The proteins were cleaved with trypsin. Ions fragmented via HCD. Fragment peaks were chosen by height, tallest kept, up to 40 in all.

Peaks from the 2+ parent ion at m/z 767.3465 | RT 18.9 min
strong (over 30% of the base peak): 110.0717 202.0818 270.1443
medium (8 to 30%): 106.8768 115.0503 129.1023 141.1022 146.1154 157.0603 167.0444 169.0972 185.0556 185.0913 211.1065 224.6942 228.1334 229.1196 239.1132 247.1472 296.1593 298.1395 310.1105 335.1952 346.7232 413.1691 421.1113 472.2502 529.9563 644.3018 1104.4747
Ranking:
1. SNLDPAEYGDHTSK	90%
PTMs: none
Formula: C64H96N18O26
Theoretical neutral mass: 1532.6743 Da
Mass error: +2.7 ppm
Bonds covered: 5 of 13
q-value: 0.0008
Observed mass: 1532.678 Da
Order taken from the database: S1-N2, L3-D4, P5-Y8, G9-D10, T12-K14
Ion assignments: [(110.07, "immonium H"), (129.10, "y1-H2O+"), (141.10, "internal PA-CO"), (169.10, "internal PA"), (185.06, "b2-NH3+"), (202.08, "b2+"), (228.13, "internal NL"), (229.12, "internal LD"), (239.11, "internal HT"), (298.14, "b3-NH3+"), (335.20, "y3+"), (413.17, "b4-NH3+"), (472.25, "y4+"), (644.30, "y6+"), (1104.47, "y10+")]